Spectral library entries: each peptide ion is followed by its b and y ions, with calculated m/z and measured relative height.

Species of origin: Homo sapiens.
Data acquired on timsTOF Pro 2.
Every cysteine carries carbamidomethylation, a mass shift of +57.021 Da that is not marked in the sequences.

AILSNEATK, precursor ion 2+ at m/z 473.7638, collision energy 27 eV
'298.213' '102' b3; '319.198' '70' y3; '385.245' '40' b4; '448.240' '57' y4
'499.287' '44' b5; '562.283' '114' y5; '628.330' '43' b6; '649.315' '353' y6
'762.399' '1000' y7; '875.483' '56' y8

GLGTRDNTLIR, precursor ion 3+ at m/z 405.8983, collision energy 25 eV
'288.203' '84' y2; '329.182' '96' b4; '401.287' '71' y3; '444.257' '28' y7 2+
'494.780' '113' y8 2+; '502.335' '198' y4; '523.291' '1000' y9 2+; '579.833' '112' y10 2+
'600.310' '76' b6; '616.378' '83' y5; '714.353' '56' b7; '731.405' '176' y6
'815.401' '63' b8

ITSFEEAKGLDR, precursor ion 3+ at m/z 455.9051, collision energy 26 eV
'294.677' '225' y5 2+; '449.239' '190' b4; '459.238' '242' y8 2+; '460.251' '464' y4
'532.772' '266' y9 2+; '576.288' '768' y10 2+; '588.346' '249' y5; '626.812' '1000' y11 2+
'659.383' '228' y6; '707.325' '125' b6; '788.426' '398' y7; '917.469' '197' y8
'1064.537' '76' y9

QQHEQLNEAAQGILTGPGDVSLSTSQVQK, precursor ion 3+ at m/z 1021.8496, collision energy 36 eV
'275.171' '492' y2; '539.749' '192' b9 2+; '575.268' '315' b10 2+; '589.330' '608' y5
'639.297' '408' b11 2+; '651.285' '562' b5; '667.808' '331' b12 2+; '673.352' '223' y13 2+
'690.378' '408' y6; '724.350' '654' b13 2+; '752.386' '400' y15 2+; '777.410' '885' y7
'780.892' '477' b14 2+; '831.416' '1000' b15 2+; '859.926' '708' b16 2+; '878.411' '200' b7
'936.964' '338' b18 2+; '977.526' '192' y9; '993.529' '338' y20 2+; '1007.454' '331' b8
'1044.011' '92' b20 2+; '1076.595' '185' y10; '1078.491' '400' b9; '1087.527' '323' b21 2+
'1149.528' '77' b10; '1187.585' '185' b23 2+; '1271.161' '400' y25 2+; '1345.654' '400' b26 2+
'1345.696' '208' y13; '1402.717' '92' y14; '1459.218' '323' b28 2+; '1503.765' '92' y15

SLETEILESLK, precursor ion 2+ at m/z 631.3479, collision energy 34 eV
'201.123' '42' b2; '260.197' '105' y2; '330.166' '249' b3; '347.229' '196' y3
'431.214' '304' b4; '476.271' '314' y4; '560.256' '238' b5; '589.356' '511' y5
'673.340' '182' b6; '702.440' '953' y6; '786.424' '40' b7; '831.482' '476' y7
'915.467' '18' b8; '932.530' '1000' y8; '1061.573' '655' y9; '1115.583' '89' b10
'1174.656' '64' y10

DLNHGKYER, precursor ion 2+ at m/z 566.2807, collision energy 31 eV
'304.162' '319' y2; '467.225' '489' y3; '480.220' '370' b4; '652.341' '1000' y5
'665.337' '185' b6; '789.400' '274' y6; '903.443' '333' y7; '957.442' '207' b8

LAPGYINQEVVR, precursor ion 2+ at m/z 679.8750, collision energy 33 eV
'282.181' '397' b3; '339.203' '452' b4; '373.256' '349' y3; '502.266' '466' b5
'502.298' '568' y4; '615.350' '370' b6; '630.357' '431' y5; '744.400' '1000' y6
'857.452' '651' b8; '857.484' '733' y7; '1020.547' '274' y8; '1077.569' '541' y9
'1085.563' '562' b10; '1174.621' '514' y10; '1245.659' '199' y11

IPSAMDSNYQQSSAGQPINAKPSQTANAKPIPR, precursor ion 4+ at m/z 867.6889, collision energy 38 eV
'482.309' '185' y4; '615.281' '763' b6; '640.359' '407' y12 2+; '681.441' '370' y6
'704.407' '363' y13 2+; '795.484' '81' y7; '796.947' '437' y15 2+; '816.356' '341' b8
'902.015' '1000' y17 2+; '967.568' '504' y9; '979.419' '319' b9; '994.555' '570' y19 2+
'1030.074' '548' y20 2+; '1073.590' '259' y21 2+; '1107.478' '178' b10; '1117.106' '578' y22 2+
'1181.135' '407' y23 2+; '1279.712' '74' y12; '1322.568' '415' b12; '1409.600' '252' b13
'1429.672' '437' b28 2+

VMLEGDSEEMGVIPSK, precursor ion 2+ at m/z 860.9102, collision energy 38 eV
'231.116' '328' b2; '331.198' '1000' y3; '344.200' '284' b3; '444.282' '816' y4
'473.243' '383' b4; '530.264' '174' b5; '600.372' '269' y6; '645.291' '114' b6
'731.412' '55' y7; '860.455' '488' y8; '861.366' '398' b8; '989.497' '318' y9
'990.408' '234' b9; '1076.529' '114' y10; '1121.449' '239' b10; '1178.470' '279' b11
'1191.556' '289' y11; '1248.578' '368' y12; '1277.539' '239' b12; '1377.620' '259' y13
'1390.623' '338' b13; '1490.704' '174' y14

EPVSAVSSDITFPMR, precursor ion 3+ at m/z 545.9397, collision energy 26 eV
'382.710' '638' y6 2+; '527.255' '819' y9 2+; '612.308' '575' y11 2+; '651.328' '1000' y5
'670.341' '617' b7; '757.373' '638' b8; '764.412' '606' y6; '872.400' '596' b9
'879.439' '840' y7; '1086.531' '245' b11

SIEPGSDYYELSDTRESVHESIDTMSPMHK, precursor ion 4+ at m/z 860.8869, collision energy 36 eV
'201.123' '904' b2; '284.172' '809' y2; '330.166' '574' b3; '484.240' '564' b5
'512.265' '340' y4; '571.272' '425' b6; '599.297' '564' y5; '706.818' '606' y12 2+
'730.337' '574' y6; '799.869' '234' y14 2+; '831.385' '106' y7; '849.362' '1000' b8
'857.384' '883' b15 2+; '946.412' '500' y8; '1050.478' '532' y18 2+; '1059.496' '223' y9
'1093.994' '287' y19 2+; '1146.528' '394' y10; '1215.057' '532' y21 2+; '1275.571' '255' y11

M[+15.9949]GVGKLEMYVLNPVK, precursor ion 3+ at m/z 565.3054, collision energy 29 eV
'246.181' '417' y2; '304.133' '214' b3; '335.218' '296' y6 2+; '343.234' '359' y3
'366.191' '340' b7 2+; '431.712' '248' b8 2+; '457.277' '277' y4; '513.243' '330' b9 2+
'546.792' '223' y9 2+; '562.778' '495' b10 2+; '570.361' '1000' y5; '602.333' '281' b6
'603.334' '277' y10 2+; '619.320' '311' b11 2+; '667.381' '553' y11 2+; '669.429' '995' y6
'695.892' '694' y12 2+; '724.867' '520' b13 2+; '731.376' '636' b7; '745.426' '796' y13 2+
'773.937' '320' y14 2+; '774.402' '243' b14 2+; '832.493' '811' y7; '862.416' '257' b8
'963.533' '238' y8; '1025.479' '306' b9; '1092.576' '184' y9; '1124.548' '170' b10
'1205.660' '49' y10

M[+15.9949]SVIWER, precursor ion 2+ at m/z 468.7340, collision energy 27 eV
'235.075' '117' b2; '304.162' '50' y2; '334.143' '141' b3; '447.227' '88' b4
'490.241' '410' y3; '603.325' '1000' y4; '633.307' '90' b5; '702.393' '584' y5
'789.425' '236' y6